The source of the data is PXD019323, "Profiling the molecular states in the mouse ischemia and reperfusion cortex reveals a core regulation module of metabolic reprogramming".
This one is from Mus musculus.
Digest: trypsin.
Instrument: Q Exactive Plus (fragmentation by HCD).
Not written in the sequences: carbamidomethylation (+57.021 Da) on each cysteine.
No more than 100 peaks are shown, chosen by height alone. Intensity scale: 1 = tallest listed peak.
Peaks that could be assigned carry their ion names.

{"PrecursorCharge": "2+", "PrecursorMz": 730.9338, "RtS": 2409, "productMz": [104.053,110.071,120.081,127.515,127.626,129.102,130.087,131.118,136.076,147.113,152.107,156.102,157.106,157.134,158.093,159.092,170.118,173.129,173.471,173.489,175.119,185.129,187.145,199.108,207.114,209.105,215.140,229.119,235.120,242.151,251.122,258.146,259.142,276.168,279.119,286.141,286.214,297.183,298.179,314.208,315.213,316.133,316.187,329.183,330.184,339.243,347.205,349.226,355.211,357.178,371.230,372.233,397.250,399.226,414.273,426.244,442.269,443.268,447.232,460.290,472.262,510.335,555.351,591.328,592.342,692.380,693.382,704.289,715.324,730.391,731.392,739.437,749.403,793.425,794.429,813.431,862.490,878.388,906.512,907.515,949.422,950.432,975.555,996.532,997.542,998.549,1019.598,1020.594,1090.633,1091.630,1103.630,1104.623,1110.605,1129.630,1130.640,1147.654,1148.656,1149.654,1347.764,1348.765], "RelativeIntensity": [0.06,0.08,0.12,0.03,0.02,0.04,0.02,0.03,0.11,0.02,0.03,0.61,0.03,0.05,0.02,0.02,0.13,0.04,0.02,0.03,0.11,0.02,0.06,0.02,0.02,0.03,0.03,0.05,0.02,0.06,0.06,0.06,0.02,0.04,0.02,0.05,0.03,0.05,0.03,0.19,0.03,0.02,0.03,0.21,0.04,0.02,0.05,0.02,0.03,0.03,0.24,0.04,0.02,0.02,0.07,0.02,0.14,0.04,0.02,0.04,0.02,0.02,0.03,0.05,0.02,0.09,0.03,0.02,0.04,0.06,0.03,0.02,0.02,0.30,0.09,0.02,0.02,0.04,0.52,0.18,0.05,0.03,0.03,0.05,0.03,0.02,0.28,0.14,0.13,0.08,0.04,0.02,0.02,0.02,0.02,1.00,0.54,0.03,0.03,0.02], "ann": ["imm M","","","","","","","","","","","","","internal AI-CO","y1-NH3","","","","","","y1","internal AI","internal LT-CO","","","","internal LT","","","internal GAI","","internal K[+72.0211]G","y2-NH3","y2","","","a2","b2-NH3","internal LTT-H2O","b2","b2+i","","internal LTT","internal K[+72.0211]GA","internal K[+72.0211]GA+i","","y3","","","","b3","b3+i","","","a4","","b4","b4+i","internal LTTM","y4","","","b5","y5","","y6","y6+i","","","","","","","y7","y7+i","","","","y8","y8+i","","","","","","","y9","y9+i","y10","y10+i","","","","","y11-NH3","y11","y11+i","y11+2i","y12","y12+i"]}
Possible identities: {"LK[+72.0211]GAILTTMLATR": 0.90}
Modifications: lactylation on K2
Formula: C64H117N17O19S
Mass error: +6.7 ppm
Intensity explained: 68%
Bond coverage: 12 of 12
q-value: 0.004
Order taken from the database: none